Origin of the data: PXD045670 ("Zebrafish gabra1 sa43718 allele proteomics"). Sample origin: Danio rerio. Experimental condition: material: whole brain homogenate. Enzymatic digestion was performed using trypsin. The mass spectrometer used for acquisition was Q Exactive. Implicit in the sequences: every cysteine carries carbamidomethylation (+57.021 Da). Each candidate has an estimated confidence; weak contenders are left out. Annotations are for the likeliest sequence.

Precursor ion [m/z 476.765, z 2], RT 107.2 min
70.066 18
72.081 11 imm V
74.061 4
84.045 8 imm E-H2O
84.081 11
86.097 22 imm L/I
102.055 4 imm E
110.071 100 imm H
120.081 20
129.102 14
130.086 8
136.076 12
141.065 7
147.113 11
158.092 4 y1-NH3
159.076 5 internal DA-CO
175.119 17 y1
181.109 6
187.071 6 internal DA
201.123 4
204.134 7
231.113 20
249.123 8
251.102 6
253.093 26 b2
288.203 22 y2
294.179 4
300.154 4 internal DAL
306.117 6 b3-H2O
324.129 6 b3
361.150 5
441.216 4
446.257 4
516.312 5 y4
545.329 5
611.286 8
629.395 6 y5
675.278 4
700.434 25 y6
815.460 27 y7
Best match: HDALVELR 99%
Mods: none; Formula: C41H69N13O13; Cleavages seen: 6 of 7; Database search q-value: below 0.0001; Protein: Protein RUFY3 isoform X1 (rufy3, A0AC58JIY8); Species: Danio rerio; Order taken from the database: V5-E6